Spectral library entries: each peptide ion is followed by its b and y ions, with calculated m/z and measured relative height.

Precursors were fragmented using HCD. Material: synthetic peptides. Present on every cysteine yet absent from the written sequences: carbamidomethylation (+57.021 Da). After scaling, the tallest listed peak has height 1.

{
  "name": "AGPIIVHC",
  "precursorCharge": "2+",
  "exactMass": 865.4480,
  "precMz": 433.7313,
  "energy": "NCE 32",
  "mzs": [129.066, 179.048, 226.119, 316.107, 339.203, 369.702, 398.213, 415.176, 528.260, 641.344, 738.397, 795.418],
  "intensities": [0.11, 0.27, 0.11, 1.00, 0.04, 0.82, 0.05, 0.35, 0.82, 0.51, 0.08, 0.06],
  "ann": ["b2", "y1", "b3", "y2", "b4", "y6++", "y7++", "y3", "y4", "y5", "y6", "y7"]
}

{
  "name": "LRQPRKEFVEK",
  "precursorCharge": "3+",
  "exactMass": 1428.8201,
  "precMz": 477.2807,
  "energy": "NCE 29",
  "mzs": [147.113, 528.309, 577.843, 642.365],
  "intensities": [0.21, 0.05, 0.26, 1.00],
  "ann": ["y1", "b8++", "b9++", "b10++"]
}

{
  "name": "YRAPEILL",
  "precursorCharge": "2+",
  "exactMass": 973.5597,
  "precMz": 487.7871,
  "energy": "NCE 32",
  "mzs": [132.102, 245.186, 309.156, 320.172, 365.698, 391.209, 617.304, 730.388, 843.472],
  "intensities": [0.19, 0.18, 0.04, 0.03, 0.04, 0.04, 0.90, 1.00, 0.26],
  "ann": ["y1", "y2", "b5++", "b2", "b6++", "b3", "b5", "b6", "b7"]
}

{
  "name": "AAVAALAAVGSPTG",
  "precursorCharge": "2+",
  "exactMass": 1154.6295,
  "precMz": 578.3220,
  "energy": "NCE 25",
  "mzs": [143.081, 177.087, 242.150, 274.140, 313.187, 361.172, 384.224, 418.193, 497.308, 517.262, 568.345, 588.299, 639.382, 659.336, 738.451, 772.420, 795.472, 843.457, 882.504, 914.494],
  "intensities": [0.06, 0.05, 0.22, 1.00, 0.19, 0.14, 0.29, 0.21, 0.43, 0.53, 0.45, 0.28, 0.40, 0.23, 0.18, 0.07, 0.07, 0.05, 0.04, 0.06],
  "ann": ["b2", "y2", "b3", "y3", "b4", "y4", "b5", "y5", "b6", "y6", "b7", "y7", "b8", "y8", "b9", "y9", "b10", "y10", "b11", "y11"]
}

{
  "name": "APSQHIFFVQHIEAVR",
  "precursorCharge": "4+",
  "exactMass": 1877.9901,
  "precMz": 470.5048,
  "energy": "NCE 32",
  "mzs": [169.097, 175.119, 261.127, 274.187, 294.179, 317.669, 345.224, 362.709, 384.188, 426.738, 474.267, 476.272, 499.277, 512.265, 521.247, 541.963, 549.806, 568.967, 570.974, 587.351, 603.325, 623.341, 634.331, 679.883, 724.410, 748.412, 852.469, 855.957, 928.468, 951.537, 1027.536, 1098.605, 1245.674, 1358.758],
  "intensities": [0.25, 0.23, 0.03, 0.04, 0.04, 0.01, 0.26, 0.43, 0.02, 0.11, 1.00, 0.32, 0.35, 0.04, 0.15, 0.02, 0.53, 0.03, 0.36, 0.91, 0.24, 0.72, 0.03, 0.21, 0.66, 0.18, 0.33, 0.03, 0.02, 0.14, 0.01, 0.07, 0.10, 0.02],
  "ann": ["b2", "y1", "b5++", "y2", "y5++", "b6++", "y3", "y6++", "b4", "y7++", "y4", "y8++", "y12+++", "b13+++", "b5", "y13+++", "y9++", "b15+++", "y14+++", "y5", "y15+++", "y10++", "b6", "y11++", "y6", "y12++", "y7", "y14++", "b8", "y8", "b9", "y9", "y10", "y11"]
}

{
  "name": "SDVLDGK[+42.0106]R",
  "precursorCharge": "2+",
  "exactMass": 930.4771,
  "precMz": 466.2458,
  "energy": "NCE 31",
  "mzs": [175.119, 203.066, 302.135, 315.682, 345.224, 402.246, 415.219, 517.273, 630.357, 729.425, 844.452],
  "intensities": [0.10, 0.31, 0.29, 0.02, 0.01, 0.56, 0.01, 0.89, 1.00, 0.27, 0.03],
  "ann": ["y1", "b2", "b3", "y5++", "y2", "y3", "b4", "y4", "y5", "y6", "y7"]
}